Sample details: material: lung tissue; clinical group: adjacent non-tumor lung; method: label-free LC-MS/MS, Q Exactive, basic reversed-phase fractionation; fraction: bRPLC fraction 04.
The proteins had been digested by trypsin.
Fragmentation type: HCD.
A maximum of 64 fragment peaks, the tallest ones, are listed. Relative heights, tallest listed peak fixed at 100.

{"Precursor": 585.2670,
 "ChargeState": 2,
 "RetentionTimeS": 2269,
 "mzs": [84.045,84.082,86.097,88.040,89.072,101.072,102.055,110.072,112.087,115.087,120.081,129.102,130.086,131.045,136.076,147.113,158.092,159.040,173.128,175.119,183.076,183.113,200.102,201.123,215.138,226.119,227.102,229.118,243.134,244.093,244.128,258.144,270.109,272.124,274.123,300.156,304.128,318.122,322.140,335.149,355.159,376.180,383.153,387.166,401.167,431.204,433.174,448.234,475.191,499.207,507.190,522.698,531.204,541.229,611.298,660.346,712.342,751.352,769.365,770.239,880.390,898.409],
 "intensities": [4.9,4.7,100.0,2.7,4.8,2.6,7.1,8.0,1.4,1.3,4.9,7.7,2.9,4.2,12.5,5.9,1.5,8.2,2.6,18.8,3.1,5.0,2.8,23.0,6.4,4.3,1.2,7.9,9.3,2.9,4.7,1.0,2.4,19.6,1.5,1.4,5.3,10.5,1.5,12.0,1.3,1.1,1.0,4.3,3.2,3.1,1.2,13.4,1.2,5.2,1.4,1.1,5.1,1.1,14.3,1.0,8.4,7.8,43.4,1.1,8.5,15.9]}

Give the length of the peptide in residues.
The peptide is 9 residues long.

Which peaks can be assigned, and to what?
- 86.097: immonium L/I
- 769.365: y6
- 272.124: b2
- 175.119: y1
- 898.409: y7
- 611.298: y4
- 448.234: y3
- 136.076: immonium Y
- 335.149: y2
- 318.122: y2-NH3
- 243.134: internal LE
- 880.390: y7-H2O
- 712.342: y5
- 159.040: b1
- 751.352: y6-H2O
- 102.055: immonium E
- 215.138: internal LE-CO
- 304.128: internal GTY-H2O
- 84.045: immonium E-H2O
- 244.128: a2
- 131.045: a1
- 401.167: b3
- 431.204: y3-NH3
- 88.040: immonium D
- 274.123: internal LC(cam)
- 322.140: internal GTY
- 158.092: y1-NH3
- 300.156: internal LEG
- 112.087: immonium R-NH3
- 376.180: y6-H2O++
- 541.229: b5-H2O
- 383.153: b3-H2O

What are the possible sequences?
(carb)-DLEGTYLC(cam)R
Reliability: confident

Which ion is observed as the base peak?
Ion: immonium L/I. m/z: 86.097. Corresponds to the immonium ion of leucine or isoleucine.

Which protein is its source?
Intercellular adhesion molecule 1 (ICAM1, P05362), residues 450 to 458.

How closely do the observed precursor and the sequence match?
The theoretical m/z is 585.2664, which gives an error of +1.0 ppm.